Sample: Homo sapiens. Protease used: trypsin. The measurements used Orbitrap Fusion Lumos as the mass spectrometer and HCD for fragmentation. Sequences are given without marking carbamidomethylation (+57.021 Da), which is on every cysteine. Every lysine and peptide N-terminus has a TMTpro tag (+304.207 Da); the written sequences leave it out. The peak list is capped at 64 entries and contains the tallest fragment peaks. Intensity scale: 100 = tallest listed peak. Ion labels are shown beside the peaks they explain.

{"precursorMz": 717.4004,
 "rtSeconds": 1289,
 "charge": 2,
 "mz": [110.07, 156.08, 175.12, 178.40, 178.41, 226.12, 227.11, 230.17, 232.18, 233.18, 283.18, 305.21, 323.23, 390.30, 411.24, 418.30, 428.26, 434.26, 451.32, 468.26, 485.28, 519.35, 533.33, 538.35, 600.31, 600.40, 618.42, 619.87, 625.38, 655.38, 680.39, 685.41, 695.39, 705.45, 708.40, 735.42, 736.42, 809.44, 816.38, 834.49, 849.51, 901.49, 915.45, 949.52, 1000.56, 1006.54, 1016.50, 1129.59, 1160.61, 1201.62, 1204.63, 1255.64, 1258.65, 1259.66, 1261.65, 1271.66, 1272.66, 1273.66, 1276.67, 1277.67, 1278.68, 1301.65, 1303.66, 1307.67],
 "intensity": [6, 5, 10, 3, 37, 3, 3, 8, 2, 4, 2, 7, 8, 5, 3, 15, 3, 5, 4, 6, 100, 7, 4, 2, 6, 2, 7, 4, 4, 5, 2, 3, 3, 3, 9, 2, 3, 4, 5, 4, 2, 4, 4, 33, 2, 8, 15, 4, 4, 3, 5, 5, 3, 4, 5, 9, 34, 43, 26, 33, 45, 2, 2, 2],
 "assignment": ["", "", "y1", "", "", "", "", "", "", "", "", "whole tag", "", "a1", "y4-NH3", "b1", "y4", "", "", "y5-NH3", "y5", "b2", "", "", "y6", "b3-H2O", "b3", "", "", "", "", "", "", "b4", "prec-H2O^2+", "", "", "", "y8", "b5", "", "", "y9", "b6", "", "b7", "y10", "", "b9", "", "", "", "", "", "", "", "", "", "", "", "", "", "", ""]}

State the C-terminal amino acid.
R, that is, arginine.

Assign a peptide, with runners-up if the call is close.
LTVSEDGPGVR
Match confidence: 99%

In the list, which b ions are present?
b1, b2, b3, b4, b5, b6, b7 and b9.

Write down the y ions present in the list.
y1, y4, y5, y6, y8, y9 and y10.

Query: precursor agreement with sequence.
That is an error of +1.1 ppm, since the calculated m/z is 717.3996.